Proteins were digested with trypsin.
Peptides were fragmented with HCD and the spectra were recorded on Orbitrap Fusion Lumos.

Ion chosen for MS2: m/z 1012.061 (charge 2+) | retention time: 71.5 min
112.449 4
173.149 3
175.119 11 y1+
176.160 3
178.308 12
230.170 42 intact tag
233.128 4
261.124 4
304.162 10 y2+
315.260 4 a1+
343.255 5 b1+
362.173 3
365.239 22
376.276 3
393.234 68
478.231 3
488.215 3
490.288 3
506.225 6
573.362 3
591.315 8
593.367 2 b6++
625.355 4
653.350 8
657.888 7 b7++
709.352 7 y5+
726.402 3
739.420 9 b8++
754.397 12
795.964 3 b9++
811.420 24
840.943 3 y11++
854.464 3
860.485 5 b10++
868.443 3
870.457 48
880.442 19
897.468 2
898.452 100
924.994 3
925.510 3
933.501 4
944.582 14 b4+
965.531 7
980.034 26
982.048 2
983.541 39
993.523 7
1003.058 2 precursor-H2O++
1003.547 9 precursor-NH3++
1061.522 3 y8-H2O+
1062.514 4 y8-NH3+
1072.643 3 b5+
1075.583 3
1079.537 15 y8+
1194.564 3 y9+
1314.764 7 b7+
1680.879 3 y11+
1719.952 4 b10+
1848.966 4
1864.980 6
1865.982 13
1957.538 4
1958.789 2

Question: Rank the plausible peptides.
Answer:
1. [TMT6plex]-LK[TMT6plex]EDQLEYLEER 0.99

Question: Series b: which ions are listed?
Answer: b1, b4, b5, b6, b7, b8, b9 and b10.

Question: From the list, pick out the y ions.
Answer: y1, y2, y5, y8, y9 and y11.